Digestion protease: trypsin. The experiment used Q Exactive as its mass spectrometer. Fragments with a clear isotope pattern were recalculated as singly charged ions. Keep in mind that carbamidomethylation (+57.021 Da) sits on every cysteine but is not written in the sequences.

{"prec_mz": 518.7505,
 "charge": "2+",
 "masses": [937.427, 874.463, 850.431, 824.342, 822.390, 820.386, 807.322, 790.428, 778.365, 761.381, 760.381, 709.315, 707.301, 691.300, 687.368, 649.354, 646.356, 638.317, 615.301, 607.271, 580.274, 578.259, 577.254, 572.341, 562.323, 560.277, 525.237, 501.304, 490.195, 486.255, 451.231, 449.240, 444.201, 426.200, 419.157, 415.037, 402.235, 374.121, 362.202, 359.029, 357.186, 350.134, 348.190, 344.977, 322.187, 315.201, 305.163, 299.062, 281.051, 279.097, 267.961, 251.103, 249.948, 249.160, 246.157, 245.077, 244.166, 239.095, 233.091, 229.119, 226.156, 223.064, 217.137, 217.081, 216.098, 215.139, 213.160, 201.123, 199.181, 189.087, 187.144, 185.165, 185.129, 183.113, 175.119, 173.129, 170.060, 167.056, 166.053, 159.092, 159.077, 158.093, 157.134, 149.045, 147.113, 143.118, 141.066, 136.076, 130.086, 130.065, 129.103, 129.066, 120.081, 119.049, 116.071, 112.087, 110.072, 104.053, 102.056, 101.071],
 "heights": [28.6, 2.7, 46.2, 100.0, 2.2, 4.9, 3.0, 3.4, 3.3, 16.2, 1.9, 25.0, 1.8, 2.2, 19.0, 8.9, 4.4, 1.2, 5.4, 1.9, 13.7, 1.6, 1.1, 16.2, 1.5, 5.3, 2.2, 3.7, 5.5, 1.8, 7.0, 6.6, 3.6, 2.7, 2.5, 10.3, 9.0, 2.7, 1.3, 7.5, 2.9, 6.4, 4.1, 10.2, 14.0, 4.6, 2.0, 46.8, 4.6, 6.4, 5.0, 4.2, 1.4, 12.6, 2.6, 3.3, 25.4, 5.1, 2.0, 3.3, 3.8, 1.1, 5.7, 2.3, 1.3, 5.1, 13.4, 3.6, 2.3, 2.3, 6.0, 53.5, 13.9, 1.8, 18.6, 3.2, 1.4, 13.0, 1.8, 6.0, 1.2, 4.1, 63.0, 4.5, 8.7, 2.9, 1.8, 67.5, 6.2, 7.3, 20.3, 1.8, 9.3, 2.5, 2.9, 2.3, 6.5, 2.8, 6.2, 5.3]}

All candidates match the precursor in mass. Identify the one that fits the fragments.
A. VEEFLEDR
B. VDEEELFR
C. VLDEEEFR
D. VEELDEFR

It is C, VLDEEEFR. Matched b and y ions per candidate: 3 for A, 4 for B, 8 for C and 5 for D.

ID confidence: very high, 99%
Fragment annotation:
102.056	imm E
112.087	imm R-NH3
120.081	imm F
158.093	y1-NH3
175.119	y1
185.165	a2
213.160	b2
305.163	y2-NH3
322.187	y2
374.121	internal DEE
451.231	y3
580.274	y4
691.300	y5-H2O
709.315	y5
807.322	y6-NH3
824.342	y6
937.427	y7